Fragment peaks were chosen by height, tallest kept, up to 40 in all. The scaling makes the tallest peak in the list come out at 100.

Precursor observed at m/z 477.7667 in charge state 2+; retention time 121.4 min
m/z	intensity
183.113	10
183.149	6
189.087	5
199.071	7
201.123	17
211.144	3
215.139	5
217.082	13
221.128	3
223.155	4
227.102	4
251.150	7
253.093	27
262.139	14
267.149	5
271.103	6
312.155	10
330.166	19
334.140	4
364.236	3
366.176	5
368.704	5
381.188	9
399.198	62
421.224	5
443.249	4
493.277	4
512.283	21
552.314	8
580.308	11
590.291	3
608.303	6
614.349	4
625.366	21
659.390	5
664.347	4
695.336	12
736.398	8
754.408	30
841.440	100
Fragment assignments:
| m/z | ion |
|---|---|
| 262.139 | y2 +DK |
| 399.198 | y3 +H |
| 512.283 | y4 +I |
| 625.366 | y5 +L |
| 754.408 | y6 +E |
| 841.440 | y7 +S |
| 421.224 | y7++ |
| 201.123 | b2 +IS |
| 330.166 | b3 +E |
| 443.249 | b4 +L |
| 381.188 | y3-H2O |
| 736.398 | y6-H2O |
| 368.704 | y6-H2O++ |
| 183.113 | b2-H2O |
| 312.155 | b3-H2O |
| 189.087 | SE-CO internal |
| 199.071 | SE-H2O internal |
| 217.082 | SE internal |
| 223.155 | IH-CO internal |
| 251.150 | IH internal |
| 253.093 | HD internal |
| 364.236 | LIH internal |
| 366.176 | IHD internal |
| 493.277 | ELIH internal |
Ranked matches:
1. ISELIHDK | almost certain, 99%
Precursor mass error: +0.7 ppm | Protein match: Adenylylsulfate reductase, alpha subunit (apsA, Q8KE27) | Protein positions: 192-199 | Organism: Chlorobaculum tepidum | Neutral mass: 953.519 Da | Termini: one end was not made by the enzyme

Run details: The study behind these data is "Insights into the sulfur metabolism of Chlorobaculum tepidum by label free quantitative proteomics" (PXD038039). Sampled organism(s): Chlorobaculum tepidum TLS. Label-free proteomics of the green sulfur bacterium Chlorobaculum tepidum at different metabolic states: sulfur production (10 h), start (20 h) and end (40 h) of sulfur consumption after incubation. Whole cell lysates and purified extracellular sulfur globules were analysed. Protein cleavage by trypsin. These are HCD spectra.